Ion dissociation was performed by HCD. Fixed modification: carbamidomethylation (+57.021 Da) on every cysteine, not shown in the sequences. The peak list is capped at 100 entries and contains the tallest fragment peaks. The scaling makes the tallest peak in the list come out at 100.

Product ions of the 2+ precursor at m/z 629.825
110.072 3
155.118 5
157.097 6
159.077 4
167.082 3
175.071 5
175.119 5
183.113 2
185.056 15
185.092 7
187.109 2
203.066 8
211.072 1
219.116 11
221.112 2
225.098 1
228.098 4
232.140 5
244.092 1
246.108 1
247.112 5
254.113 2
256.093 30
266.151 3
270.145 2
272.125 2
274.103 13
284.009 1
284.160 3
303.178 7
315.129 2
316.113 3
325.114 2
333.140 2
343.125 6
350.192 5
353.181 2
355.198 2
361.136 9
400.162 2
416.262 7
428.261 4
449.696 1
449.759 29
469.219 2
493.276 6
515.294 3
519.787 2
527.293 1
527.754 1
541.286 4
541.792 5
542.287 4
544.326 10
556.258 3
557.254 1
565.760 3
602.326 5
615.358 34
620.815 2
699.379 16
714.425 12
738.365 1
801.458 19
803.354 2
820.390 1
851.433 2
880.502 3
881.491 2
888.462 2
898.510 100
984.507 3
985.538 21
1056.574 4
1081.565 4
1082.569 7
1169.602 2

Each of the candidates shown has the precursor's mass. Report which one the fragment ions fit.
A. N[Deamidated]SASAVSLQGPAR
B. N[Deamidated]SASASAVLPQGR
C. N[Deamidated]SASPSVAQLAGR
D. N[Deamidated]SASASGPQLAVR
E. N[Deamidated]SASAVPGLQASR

C fits best.

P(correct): 99%
Ions assigned: 898.510 = y9 | 615.358 = y6 | 256.093 = b3-H2O | 449.759 = y9++ | 985.538 = y10 | 801.458 = y8 | 185.056 = b2-H2O | 274.103 = b3 | 714.425 = y7 | 544.326 = y5 | 361.136 = b4 | 203.066 = b2 | 303.178 = y3 | 416.262 = y4 | 185.092 = internal-SP | 493.276 = y10++ | 343.125 = b4-H2O | 157.097 = internal-SP-CO | 232.140 = y2 | 175.071 = a2 | 175.119 = y1 | 1056.574 = y11 | 159.077 = internal-SA | 167.082 = internal-SP-H2O | 266.151 = internal-PSV-H2O | 284.160 = internal-PSV | 880.502 = y9-H2O | 881.491 = y9-NH3 | 254.113 = internal-SPS-H2O | 355.198 = internal-PSVA | 333.140 = a4 | 620.815 = prec-H2O++ | 519.787 = y11-H2O++ | 272.125 = internal-SPS | 187.109 = internal-SV | 246.108 = a3 | 527.293 = y5-NH3